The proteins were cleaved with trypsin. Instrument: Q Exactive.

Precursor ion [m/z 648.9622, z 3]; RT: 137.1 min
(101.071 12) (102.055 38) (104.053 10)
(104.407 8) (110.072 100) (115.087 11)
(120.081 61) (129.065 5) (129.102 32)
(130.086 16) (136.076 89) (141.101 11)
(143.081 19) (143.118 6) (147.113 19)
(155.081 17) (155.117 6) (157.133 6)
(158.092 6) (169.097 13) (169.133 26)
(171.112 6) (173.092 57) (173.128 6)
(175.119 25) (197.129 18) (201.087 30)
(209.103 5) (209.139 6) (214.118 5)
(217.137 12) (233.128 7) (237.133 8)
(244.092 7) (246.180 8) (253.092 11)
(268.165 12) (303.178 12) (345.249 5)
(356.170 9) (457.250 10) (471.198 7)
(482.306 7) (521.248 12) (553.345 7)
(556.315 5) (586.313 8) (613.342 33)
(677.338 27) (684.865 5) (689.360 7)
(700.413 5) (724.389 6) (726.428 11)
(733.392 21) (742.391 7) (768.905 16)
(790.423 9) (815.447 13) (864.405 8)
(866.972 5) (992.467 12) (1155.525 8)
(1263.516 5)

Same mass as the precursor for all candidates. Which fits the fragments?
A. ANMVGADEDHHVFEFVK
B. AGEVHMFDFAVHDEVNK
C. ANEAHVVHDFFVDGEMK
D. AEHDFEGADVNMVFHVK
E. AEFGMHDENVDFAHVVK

E fits best.

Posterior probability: 90%
Marked peaks:
110.072  imm(H)
120.081  imm(F)
173.092  a(2)
102.055  imm(E)
129.102  y(1)-H2O
201.087  b(2)
147.113  y(1)
130.086  y(1)-NH3
815.447  y(7)
104.053  imm(M)
356.170  int. FAH
246.180  y(2)
553.345  y(5)
471.198  int. DFAH
482.306  y(4)
173.128  y(3)^2+
700.413  y(6)
345.249  y(3)